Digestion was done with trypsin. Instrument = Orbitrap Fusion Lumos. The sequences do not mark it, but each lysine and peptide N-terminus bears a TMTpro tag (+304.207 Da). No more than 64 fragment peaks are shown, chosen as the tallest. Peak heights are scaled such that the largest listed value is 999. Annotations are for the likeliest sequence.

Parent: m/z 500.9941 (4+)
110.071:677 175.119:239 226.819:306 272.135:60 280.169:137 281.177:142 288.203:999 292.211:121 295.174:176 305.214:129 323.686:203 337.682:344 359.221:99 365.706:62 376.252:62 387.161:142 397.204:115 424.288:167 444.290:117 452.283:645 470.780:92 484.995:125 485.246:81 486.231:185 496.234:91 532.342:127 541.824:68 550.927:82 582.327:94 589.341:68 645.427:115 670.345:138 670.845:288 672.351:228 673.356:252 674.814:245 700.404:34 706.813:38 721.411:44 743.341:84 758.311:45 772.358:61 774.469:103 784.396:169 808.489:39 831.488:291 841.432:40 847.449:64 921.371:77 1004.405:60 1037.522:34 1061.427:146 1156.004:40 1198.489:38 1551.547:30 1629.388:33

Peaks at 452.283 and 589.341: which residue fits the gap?
Observed difference: 137.058. Matching residue: histidine (H). Residue mass: 137.059.

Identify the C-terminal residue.
Residue: arginine (R).

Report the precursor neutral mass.
Multiplying (m/z − 1.00728) by 4 gives a neutral mass of 1999.947 Da.

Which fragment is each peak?
175.119 [y1] | 288.203 [y2] | 280.169 [y4^2+] | 337.682 [y5^2+] | 706.813 [y11^2+] | 452.283 [b1] | 589.341 [b2] | 295.174 [b2^2+] | 323.686 [b3^2+] | 397.204 [b4^2+] | 772.358 [y6-NH3] | 674.814 [y11-CH4SO^2+] | 424.288 [a1] | 484.995 [prec-CH4SO^4+] | 272.135 [internal DR] | 387.161 [internal DDR] | 110.071 [imm. H] | 305.214 [whole tag] | 485.246 [prec-CH4SO^4+ isotope]

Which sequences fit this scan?
1) FHGM(ox)YQQDDRDIR [99%]

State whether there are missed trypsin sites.
1 left uncut: after R10.